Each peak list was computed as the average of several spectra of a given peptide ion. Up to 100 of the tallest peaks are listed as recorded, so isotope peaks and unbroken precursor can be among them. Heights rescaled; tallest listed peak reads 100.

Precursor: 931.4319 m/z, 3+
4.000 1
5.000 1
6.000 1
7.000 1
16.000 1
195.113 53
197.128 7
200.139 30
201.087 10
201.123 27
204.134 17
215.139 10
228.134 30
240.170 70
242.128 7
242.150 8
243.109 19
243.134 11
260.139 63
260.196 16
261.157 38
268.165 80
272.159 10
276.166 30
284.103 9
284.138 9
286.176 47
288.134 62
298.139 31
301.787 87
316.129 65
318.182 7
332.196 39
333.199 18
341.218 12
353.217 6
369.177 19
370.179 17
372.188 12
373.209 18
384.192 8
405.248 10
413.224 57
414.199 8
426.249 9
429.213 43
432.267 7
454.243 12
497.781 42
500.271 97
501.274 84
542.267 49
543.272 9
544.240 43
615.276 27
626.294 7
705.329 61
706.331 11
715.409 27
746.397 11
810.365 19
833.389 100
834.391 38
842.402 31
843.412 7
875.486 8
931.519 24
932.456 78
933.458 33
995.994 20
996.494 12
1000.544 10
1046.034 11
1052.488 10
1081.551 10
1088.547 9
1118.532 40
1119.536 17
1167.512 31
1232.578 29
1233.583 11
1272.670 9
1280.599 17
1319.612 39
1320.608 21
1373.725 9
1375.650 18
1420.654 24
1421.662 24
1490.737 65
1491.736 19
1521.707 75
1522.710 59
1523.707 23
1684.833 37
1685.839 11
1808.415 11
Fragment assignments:
ion	m/z
y2 +TR	276.166
y3 +H	413.224
y4 +E	542.267
y5 +Y	705.329
y6 +Q	833.389
y8 +WV	1118.532
y9 +N	1232.578
y10 +S	1319.612
y11 +T	1420.654
y12 +T	1521.707
b3 +ALT	286.176
b3-H2O	268.165
b4-H2O	454.243
b6-NH3	626.294
internal-NGVT	372.188
y4 13C	543.272
y5 13C	706.331
y6 13C	834.391
y8 13C	1119.536
y9 13C	1233.583
y10 13C	1320.608
y11 13C	1421.662
y12 13C	1522.710
y12 13C2	1523.707
Possible sequences:
- ALTWNGGWDNGVTTSNWVQYEHTR - 0.90
PTMs: none
Calculated mass: 2791.2739 Da
Matched intensity: 33%
Backbone bonds with an ion: 11 of 23
Source protein: Ferrienterobactin receptor (fepA, P05825)
Location: 312-335
Protein's organism: Escherichia coli
Stretches of unproven order: A1-T3, W4-V12, W17-V18, T23-R24

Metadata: The origin of the sample is Escherichia coli. Ion dissociation was performed by HCD.